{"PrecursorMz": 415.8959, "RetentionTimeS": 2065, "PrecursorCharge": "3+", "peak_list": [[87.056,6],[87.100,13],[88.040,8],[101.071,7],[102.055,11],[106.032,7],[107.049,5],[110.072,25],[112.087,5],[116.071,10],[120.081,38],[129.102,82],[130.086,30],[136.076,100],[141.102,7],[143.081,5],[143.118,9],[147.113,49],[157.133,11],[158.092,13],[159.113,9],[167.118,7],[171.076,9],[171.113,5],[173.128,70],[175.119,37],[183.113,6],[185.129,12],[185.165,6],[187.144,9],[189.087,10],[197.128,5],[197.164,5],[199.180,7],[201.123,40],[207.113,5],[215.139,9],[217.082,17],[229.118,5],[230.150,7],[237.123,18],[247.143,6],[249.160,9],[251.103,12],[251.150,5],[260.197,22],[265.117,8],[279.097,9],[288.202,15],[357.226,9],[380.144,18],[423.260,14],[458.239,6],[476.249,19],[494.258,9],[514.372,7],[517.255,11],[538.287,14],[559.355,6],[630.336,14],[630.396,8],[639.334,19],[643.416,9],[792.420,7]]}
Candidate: KTYTLTDYLK [0.99]
Formula: C58H92N12O18
Monoisotopic mass: 1244.6653 Da
Mass error: +0.5 ppm
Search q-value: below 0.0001
Source protein: Dipeptidyl peptidase 4 (DPP4, P27487)
Residues: 41-50
Observed mass: 1244.666 Da
Order not fixed by the main ion series: K1-T2, Y3-T4
Fragment assignments:
* 88.040 = imm. D
* 129.102 = y1-H2O+
* 130.086 = y1-NH3+
* 136.076 = imm. Y
* 147.113 = y1+
* 230.150 = b2+
* 260.197 = y2+
* 380.144 = internal TDY
* 423.260 = y3+
* 476.249 = b4-H2O+
* 494.258 = b4+
* 538.287 = y4+
* 639.334 = y5+

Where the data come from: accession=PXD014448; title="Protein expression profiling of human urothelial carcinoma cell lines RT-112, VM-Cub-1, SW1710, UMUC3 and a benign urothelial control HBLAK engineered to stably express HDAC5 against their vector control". The sample under study is from Homo sapiens. Sample details: strain: SW1710; material: cultured cells; genotype: HDAC5 overexpression (lentiviral); health: urothelial carcinoma; medium: DMEM GlutaMAX with 10% fetal calf serum. The protease here was trypsin. The instrument in this experiment was Q Exactive; ions were fragmented by HCD.